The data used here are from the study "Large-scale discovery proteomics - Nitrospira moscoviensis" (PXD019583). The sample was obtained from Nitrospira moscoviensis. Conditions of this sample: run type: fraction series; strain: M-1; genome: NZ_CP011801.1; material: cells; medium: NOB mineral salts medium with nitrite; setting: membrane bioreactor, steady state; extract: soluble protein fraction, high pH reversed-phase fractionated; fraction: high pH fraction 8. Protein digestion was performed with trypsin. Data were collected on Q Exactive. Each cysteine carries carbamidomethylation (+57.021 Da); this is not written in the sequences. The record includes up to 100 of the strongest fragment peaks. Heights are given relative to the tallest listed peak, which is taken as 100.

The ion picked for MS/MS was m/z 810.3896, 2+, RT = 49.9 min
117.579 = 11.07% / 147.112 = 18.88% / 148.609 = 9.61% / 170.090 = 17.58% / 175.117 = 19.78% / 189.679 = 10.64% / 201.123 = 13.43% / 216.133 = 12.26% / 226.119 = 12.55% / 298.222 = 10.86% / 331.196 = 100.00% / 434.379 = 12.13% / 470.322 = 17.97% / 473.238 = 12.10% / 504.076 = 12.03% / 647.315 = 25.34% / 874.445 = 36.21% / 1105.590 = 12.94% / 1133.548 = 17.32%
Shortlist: {"GTIGGTCVNIGCVPSK": 0.90}
Monoisotopic mass: 1618.7807 Da | Precursor mass error: -9.9 ppm | Bonds covered: 5 of 15 | Order not shown by the fragments: G1-T6, C7-V8, N9-I10, G11-V13, P14-S15
Identified fragments:
y(1)	147.112
y(2)-H2O	216.133
y(3)	331.196
y(6)	647.315
y(8)	874.445
y(10)	1133.548